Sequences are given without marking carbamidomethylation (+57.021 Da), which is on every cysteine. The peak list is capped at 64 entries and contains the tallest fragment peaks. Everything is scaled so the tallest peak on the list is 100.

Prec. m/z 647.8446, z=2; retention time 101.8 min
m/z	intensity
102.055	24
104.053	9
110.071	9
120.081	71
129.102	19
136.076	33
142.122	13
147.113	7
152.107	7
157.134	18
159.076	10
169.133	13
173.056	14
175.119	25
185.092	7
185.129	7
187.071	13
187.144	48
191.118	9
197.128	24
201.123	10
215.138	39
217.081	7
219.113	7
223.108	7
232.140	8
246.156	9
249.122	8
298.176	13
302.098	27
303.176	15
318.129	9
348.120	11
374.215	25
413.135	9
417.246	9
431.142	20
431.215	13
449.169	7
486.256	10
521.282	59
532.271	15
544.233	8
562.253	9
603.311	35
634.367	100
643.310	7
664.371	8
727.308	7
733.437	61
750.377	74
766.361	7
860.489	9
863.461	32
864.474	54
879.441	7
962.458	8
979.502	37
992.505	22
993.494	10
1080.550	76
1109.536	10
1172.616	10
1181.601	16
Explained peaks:
| m/z | ion |
|---|---|
| 175.12 | y1 |
| 232.14 | y2 |
| 303.18 | y3 |
| 374.22 | y4 |
| 521.28 | y5 |
| 634.37 | y6 |
| 733.44 | y7 |
| 864.47 | y8 |
| 979.50 | y9 |
| 1080.55 | y10 |
| 1181.60 | y11 |
| 215.14 | b2 |
| 431.22 | b4 |
| 562.25 | b5 |
| 992.51 | b9 |
| 532.27 | y10-NH3++ |
| 197.13 | b2-H2O |
| 298.18 | b3-H2O |
| 643.31 | b6-H2O |
| 187.14 | a2 |
| 191.12 | FA-CO internal |
| 217.08 | TD internal |
| 219.11 | FA internal |
| 318.13 | TTD internal |
| 348.12 | TDM internal |
| 449.17 | TTDM internal |
| 104.05 | M immonium |
| 120.08 | F immonium |
Proposed peptide: LTTDMVLFAAGR
Confidence: 0.99
Other possibilities: none
Calculated mass: 1293.6751 Da | Bonds covered: 11 of 11 | Measured neutral mass: 1293.675 Da | Order not fixed by the main ion series: none
Likely also present: DGEELFADIER (2+, m/z 647.30): b2 173.06, b3 302.10, y3 417.25, b4 431.14, y5 603.31, y6 750.38, y7 863.46

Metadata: Digested with trypsin. Precursors were fragmented using HCD; instrument: Orbitrap Exploris 480.